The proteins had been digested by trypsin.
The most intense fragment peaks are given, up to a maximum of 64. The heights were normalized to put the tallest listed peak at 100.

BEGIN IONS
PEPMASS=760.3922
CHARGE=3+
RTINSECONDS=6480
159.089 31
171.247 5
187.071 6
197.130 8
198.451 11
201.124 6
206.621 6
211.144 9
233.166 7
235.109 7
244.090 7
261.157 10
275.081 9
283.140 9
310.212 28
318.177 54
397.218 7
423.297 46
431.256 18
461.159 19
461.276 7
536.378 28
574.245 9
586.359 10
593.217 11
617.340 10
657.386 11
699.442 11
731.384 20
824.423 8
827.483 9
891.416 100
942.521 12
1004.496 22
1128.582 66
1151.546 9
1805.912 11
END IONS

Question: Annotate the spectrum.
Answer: [(261.16, "y2"), (318.18, "y3"), (431.26, "y4"), (617.34, "y5"), (731.38, "y6"), (891.42, "y7"), (1004.50, "y8"), (1151.55, "y9"), (211.14, "b2"), (310.21, "b3"), (423.30, "b4"), (536.38, "b5"), (699.44, "b6"), (942.52, "b9"), (1128.58, "b11"), (187.07, "internal DA"), (197.13, "internal PV"), (235.11, "internal YA"), (244.09, "internal AGD"), (275.08, "internal C(cam)N"), (461.16, "internal C(cam)NW"), (461.28, "internal LIYA"), (574.25, "internal IC(cam)NW"), (586.36, "internal PVLIY"), (159.09, "immonium W")]

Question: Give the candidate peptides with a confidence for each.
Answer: IPVLIYAGDADFIC(cam)NWLGNK
Est. probability: 99%
Alternatives: none close

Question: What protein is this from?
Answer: Carboxypeptidase (SMACR_01911, A0A8S8ZX07), residues 460 to 479.

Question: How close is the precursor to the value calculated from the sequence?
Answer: Expected m/z 760.3892; deviation +4.0 ppm.

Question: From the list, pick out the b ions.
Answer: b2, b3, b4, b5, b6, b9 and b11.